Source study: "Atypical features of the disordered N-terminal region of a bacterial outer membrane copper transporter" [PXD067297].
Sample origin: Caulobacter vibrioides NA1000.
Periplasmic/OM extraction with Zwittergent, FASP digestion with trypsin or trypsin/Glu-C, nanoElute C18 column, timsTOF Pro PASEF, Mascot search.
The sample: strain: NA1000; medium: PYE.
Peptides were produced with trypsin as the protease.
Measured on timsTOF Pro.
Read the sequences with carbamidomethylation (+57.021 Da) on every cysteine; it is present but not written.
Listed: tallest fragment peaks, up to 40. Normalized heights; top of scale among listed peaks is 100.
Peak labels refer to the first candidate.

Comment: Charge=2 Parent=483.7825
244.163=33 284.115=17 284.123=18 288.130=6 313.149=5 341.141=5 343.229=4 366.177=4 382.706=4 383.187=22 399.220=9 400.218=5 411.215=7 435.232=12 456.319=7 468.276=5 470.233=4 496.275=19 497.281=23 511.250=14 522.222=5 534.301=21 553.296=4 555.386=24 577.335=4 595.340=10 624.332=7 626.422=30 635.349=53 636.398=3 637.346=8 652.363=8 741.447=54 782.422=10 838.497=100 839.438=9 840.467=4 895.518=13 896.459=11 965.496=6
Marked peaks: 244.163: y2 +PK, 343.229: y3 +V, 456.319: y4 +L, 555.386: y5 +V, 626.422: y6 +A, 741.447: y7 +D, 838.497: y8 +P, 895.518: y9 +G, 341.141: b4, 511.250: b6 +AV, 624.332: b7 +L, 313.149: a4, 284.123: internal PDA, 399.220: internal DAVL, 496.275: internal PDAVL, 595.340: internal PDAVLV
Putative peptide: AGPDAVLVPK - 99%
Modified residues: none
Calculated monoisotopic mass: 965.5546 Da
Mass error: -4.3 ppm
Bond coverage: 8 of 9
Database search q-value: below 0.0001
Species: Caulobacter vibrioides
Measured neutral mass: 965.550 Da
Order not shown by the fragments: P9-K10